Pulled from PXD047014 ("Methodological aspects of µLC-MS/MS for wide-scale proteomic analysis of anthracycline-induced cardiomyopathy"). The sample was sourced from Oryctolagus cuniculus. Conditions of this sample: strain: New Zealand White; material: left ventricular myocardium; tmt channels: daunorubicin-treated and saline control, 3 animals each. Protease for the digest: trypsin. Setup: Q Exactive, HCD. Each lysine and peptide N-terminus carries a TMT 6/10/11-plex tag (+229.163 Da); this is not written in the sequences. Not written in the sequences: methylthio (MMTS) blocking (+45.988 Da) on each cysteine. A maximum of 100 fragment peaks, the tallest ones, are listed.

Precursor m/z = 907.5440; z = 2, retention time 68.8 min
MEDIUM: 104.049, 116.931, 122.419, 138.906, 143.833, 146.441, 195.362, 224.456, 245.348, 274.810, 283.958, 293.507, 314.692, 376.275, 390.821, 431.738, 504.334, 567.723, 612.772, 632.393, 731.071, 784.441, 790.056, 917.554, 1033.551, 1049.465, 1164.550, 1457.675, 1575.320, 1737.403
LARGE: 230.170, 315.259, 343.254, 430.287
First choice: LSPQELTALQQK [99%]
Modifications: only the fixed ones
Calculated mass: 1813.0715 Da
Precursor error: +1.1 ppm
Share of listed intensity explained: 45%
Neutral mass: 1813.073 Da
Order not fixed by the main ion series: P3-E5, T7-L9
Identified fragments: 230.17 is whole tag | 315.26 is a1 | 343.25 is b1 | 376.28 is y1 | 430.29 is b2 | 504.33 is y2 | 632.39 is y3 | 784.44 is b5 | 917.55 is y6